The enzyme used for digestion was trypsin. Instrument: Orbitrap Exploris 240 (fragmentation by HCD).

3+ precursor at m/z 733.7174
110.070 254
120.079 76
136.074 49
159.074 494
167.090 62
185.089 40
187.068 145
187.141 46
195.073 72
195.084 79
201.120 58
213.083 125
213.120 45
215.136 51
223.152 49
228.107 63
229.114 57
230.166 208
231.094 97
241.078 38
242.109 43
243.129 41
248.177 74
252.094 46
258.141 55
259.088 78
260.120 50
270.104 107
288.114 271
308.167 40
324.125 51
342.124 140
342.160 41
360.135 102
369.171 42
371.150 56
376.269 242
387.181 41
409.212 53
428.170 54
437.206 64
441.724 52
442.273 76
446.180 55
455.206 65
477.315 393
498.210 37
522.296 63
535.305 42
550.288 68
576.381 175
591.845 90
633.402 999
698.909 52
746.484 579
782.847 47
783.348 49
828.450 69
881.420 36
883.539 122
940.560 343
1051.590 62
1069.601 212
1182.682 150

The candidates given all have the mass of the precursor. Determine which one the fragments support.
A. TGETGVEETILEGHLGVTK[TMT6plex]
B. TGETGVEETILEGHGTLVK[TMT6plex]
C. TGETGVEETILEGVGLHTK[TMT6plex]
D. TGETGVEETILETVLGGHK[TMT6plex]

Candidate A, TGETGVEETILEGHLGVTK[TMT6plex].

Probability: 99%
Peak labels: 110.070 = imm H; 159.074 = b2; 167.090 = int(GH-CO); 187.068 = int(GE); 187.141 = int(TI-CO); 195.084 = int(GH); 201.120 = int(VT); 213.083 = int(ET-H2O); 215.136 = int(TI); 229.114 = int(VE); 230.166 = tag ion; 231.094 = int(ET); 241.078 = int(EE-H2O); 243.129 = int(LE); 258.141 = int(TGV); 259.088 = int(EE); 260.120 = a3; 270.104 = b3-H2O; 288.114 = b3; 308.167 = int(GHL); 324.125 = int(EGH); 342.124 = int(EET-H2O); 360.135 = int(EET); 371.150 = b4-H2O; 376.269 = y1; 387.181 = int(ETGV); 428.170 = b5-H2O; 437.206 = int(LEGH); 442.273 = y6(2+); 446.180 = b5; 477.315 = y2; 535.305 = y8(2+); 576.381 = y3; 591.845 = y9(2+); 633.402 = y4; 698.909 = y11(2+); 746.484 = y5; 883.539 = y6; 940.560 = y7; 1051.590 = y8-H2O; 1069.601 = y8; 1182.682 = y9